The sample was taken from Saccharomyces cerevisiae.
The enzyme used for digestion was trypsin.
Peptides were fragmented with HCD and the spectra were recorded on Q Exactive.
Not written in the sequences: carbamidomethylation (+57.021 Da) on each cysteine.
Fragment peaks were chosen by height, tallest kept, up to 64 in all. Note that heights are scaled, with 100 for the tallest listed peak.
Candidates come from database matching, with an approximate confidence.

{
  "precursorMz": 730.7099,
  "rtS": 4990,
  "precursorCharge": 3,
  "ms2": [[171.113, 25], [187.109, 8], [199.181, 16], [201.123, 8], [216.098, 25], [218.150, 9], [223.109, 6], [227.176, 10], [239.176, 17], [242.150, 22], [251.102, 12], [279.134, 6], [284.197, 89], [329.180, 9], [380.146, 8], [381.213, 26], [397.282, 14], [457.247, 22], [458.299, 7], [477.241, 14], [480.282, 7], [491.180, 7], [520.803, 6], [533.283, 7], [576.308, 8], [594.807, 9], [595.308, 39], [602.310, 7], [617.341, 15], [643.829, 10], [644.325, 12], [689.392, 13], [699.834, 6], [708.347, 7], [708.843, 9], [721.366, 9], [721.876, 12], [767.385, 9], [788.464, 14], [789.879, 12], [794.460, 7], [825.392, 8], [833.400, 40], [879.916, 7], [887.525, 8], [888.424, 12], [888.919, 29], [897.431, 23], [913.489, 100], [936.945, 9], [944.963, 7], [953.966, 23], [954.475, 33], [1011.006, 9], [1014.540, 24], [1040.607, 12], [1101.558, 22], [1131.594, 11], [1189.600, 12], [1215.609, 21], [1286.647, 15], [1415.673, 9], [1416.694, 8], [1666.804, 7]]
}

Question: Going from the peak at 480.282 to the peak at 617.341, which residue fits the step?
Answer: Observed 137.059, residue mass 137.059, matched to histidine (H).

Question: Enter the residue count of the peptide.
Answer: 20 amino acid residues.

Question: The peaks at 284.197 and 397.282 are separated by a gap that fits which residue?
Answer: The difference is 113.085, which corresponds to leucine or isoleucine (L/I), residue mass 113.084.

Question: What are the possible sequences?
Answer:
#1 GLILQSYEANSTPAQHVYAK (99%)

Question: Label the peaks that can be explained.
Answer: 913.489 y8, 284.197 b3, 833.400 y15^2, 954.475 y17^2 iso1, 888.919 y16-NH3^2, 381.213 y3, 171.113 b2, 216.098 internal-QS, 1014.540 y9, 897.431 y16^2, 953.966 y17^2, 1101.558 y10, 457.247 y8^2, 242.150 internal-LQ, 1215.609 y11, 199.181 internal-LI-CO, 1286.647 y12, 617.341 y5, 397.282 b4, 644.325 y12^2 iso1, 251.102 internal-SY, 888.424 y16-H2O^2, 789.879 y14^2, 227.176 internal-LI, 643.829 y12^2, 218.150 y2, 329.180 internal-LQS, 708.843 y13^2 iso1, 201.123 y2-NH3, 380.146 internal-SYE, 533.283 internal-PAQHV, 708.347 y13^2, 480.282 y4, 944.963 y17-H2O^2, 699.834 y13-NH3^2, 223.109 internal-SY-CO

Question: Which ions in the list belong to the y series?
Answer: y2, y3, y4, y5, y8, y9, y10, y11, y12, y13, y14, y15, y16 and y17.

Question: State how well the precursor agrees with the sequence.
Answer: -1.7 ppm, based on a calculated m/z of 730.7112.

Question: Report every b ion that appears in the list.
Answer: b2, b3 and b4.